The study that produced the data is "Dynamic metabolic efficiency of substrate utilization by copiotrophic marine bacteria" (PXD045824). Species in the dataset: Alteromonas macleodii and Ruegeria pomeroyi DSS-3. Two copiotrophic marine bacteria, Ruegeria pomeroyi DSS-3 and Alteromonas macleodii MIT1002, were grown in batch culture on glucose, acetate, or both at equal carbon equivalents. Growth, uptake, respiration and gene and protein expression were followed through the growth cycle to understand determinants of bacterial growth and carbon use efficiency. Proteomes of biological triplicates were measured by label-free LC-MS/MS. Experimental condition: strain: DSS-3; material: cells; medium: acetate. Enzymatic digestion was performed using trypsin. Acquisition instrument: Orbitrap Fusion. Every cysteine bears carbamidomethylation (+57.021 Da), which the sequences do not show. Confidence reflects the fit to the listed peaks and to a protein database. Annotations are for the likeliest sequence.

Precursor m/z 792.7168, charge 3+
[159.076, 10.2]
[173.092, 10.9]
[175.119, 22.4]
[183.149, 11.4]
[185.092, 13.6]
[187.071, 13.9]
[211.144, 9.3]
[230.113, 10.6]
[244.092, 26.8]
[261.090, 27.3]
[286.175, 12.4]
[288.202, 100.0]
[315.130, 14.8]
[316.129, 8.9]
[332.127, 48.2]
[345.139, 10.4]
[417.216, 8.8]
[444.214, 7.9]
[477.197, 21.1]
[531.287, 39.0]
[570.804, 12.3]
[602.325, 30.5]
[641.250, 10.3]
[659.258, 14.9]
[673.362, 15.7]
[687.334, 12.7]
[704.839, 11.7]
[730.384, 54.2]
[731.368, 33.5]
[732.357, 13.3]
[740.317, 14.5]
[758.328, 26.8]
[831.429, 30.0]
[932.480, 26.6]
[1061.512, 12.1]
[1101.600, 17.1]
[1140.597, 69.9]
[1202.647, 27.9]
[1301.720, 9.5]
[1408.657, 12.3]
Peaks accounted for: y1 175.119, y2 288.202, y5 531.287, y6 602.325, y7 673.362, y8 730.384, y9 831.429, y10 932.480, y11 1061.512, y14 1408.657, y14^2 704.839, b2 187.071, b3 244.092, b4 315.130, b7 659.258, b8 758.328, b7-18 641.250, b8-18 740.317, a2 159.076, PL-28 internal 183.149, PS internal 185.092, PL internal 211.144, TQ internal 230.113, DTQ internal 345.139, PSYE internal 477.197, PLPSYE internal 687.334
Call: DAGADTQVPLPSYETTGAAGADIR
ID confidence: 0.99
Modifications: none
Elemental formula: C100H158N28O39
Calculated mass: 2375.1241 Da
Precursor mass error: +1.9 ppm
Intensity explained: 65%
Cleavages seen: 15 of 23
Protein's organism: Ruegeria pomeroyi
Observed mass: 2375.129 Da
Residues the ladder does not order: D1-A2, D5-Q7, P9-L10, P11-Y13, G20-D22